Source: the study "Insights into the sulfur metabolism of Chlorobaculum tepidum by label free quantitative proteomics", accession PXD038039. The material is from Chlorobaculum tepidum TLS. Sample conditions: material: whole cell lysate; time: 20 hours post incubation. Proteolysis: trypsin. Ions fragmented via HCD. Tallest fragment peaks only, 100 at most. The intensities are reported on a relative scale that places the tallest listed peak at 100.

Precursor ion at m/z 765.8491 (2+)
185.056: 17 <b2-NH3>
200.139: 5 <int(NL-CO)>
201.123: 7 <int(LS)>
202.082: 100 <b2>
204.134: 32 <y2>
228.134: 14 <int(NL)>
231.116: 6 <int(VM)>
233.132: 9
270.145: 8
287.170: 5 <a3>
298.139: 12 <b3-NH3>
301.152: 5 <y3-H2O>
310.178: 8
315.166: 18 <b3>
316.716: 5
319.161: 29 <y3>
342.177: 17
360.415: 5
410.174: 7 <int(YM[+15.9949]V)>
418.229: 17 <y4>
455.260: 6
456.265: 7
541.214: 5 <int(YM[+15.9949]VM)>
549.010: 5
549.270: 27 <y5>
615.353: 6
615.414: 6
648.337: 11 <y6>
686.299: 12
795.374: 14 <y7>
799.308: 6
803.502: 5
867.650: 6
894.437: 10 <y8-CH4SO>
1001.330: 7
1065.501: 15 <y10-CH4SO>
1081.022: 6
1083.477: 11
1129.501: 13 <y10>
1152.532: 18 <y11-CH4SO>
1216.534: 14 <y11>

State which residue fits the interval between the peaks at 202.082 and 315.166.
Gap 113.084: leucine or isoleucine (L/I), residue mass 113.084.

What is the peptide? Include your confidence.
#1 SNLSGNYM[+15.9949]VMVDGK (prob. 99%)

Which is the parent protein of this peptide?
Oxaloacetate decarboxylase, alpha subunit (oadA, Q8KE56), residues 506 to 519.

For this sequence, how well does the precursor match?
Referenced to the computed m/z of 765.8500, the error is -1.2 ppm.

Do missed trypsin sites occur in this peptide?
None were missed.

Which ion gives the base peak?
m/z 202.082 corresponds to b2, i.e. the first 2 residues (SN), charge 1+.